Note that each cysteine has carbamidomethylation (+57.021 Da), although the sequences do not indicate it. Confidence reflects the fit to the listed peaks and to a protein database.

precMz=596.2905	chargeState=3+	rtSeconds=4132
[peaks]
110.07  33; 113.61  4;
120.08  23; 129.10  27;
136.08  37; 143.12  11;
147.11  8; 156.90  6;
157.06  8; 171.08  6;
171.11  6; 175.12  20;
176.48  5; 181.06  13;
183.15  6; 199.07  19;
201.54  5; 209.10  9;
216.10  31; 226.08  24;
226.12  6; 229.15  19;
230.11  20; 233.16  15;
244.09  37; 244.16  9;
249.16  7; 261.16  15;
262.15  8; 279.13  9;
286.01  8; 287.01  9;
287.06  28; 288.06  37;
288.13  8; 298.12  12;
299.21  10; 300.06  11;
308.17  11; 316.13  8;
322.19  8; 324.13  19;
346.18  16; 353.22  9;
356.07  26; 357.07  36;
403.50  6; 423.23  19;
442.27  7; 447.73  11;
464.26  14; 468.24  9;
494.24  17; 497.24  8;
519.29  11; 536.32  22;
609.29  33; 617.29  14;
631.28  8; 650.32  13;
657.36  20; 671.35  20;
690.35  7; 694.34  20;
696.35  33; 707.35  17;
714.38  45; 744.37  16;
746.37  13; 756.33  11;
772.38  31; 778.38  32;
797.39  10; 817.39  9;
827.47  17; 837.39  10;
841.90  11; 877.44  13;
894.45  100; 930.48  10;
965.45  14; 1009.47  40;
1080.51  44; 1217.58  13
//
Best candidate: NEGVGIHADPTCLTFR
Confidence: 0.65
Other candidates: NEGVGLHADPTCLTFR (0.30)
Mass alone cannot separate the I and L versions.
Fragment assignments, taking the likeliest candidate: y7 at 894.45, y9 at 1080.51, y8 at 1009.47, b2 at 244.09, y10++ at 609.29, imm H at 110.07, y5 at 696.35, b8 at 778.38, a2 at 216.10, y14++ at 772.38, b2-H2O at 226.08, imm F at 120.08, y4 at 536.32, y12++ at 694.34, y1 at 175.12, y3 at 423.23, internal HAD at 324.13, b7 at 707.35, y10 at 1217.58, internal GIH at 308.17, y4-NH3 at 519.29, internal GI-CO at 143.12, y7++ at 447.73, y6 at 797.39, internal HA at 209.10, internal GI at 171.11

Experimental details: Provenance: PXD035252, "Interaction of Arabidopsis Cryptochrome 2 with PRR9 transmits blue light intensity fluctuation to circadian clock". Species: Arabidopsis thaliana. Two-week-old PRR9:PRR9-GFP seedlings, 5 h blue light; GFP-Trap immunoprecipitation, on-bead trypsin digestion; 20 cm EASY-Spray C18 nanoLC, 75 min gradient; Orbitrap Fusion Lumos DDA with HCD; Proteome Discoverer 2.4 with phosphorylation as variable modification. Sample details: genotype: PRR9:PRR9-GFP transgenic; material: seedlings; treatment: blue light 40 µmol m-2 s-1; time: 5 h blue light from ZT0 (ZT5); medium: MS medium with 3% sucrose; extract: GFP-Trap immunoprecipitation of PRR9-GFP, on-bead trypsin digest. The protease used was trypsin. The peptide ions were fragmented by HCD; the mass spectrometer was Orbitrap Fusion Lumos.